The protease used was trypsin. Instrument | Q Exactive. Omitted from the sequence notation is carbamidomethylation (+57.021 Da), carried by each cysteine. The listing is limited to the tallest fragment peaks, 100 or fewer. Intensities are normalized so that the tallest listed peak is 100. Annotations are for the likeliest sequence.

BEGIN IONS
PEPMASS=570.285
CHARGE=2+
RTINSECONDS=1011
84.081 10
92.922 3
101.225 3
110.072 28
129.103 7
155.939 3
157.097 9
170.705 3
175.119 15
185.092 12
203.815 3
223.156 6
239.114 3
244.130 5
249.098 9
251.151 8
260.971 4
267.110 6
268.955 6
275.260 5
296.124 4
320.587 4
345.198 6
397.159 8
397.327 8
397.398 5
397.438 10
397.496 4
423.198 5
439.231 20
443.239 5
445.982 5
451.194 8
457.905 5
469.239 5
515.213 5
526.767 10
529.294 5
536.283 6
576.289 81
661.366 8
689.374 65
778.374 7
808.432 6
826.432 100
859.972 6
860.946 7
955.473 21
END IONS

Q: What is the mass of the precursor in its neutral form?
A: 1138.555 Da, obtained as 2 × (m/z − 1.00728).

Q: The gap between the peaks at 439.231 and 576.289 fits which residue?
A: Observed 137.058, residue mass 137.059, matched to histidine (H).

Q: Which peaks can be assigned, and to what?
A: y1+ at 175.119; y3+ at 439.231; y4+ at 576.289; y5+ at 689.374; y6+ at 826.432; y7+ at 955.473; y8++ at 526.767; b2+ at 185.092; b4+ at 451.194; y7-H2O++ at 469.239; b3-H2O+ at 296.124; a2+ at 157.097; a4+ at 423.198; int HL-CO at 223.156; int HT at 239.114; int EH-H2O at 249.098; int HL at 251.151; int EH at 267.110; imm(H) at 110.072

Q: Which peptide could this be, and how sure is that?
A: SPEHLHTYR
Confidence: confident
Runners-up: -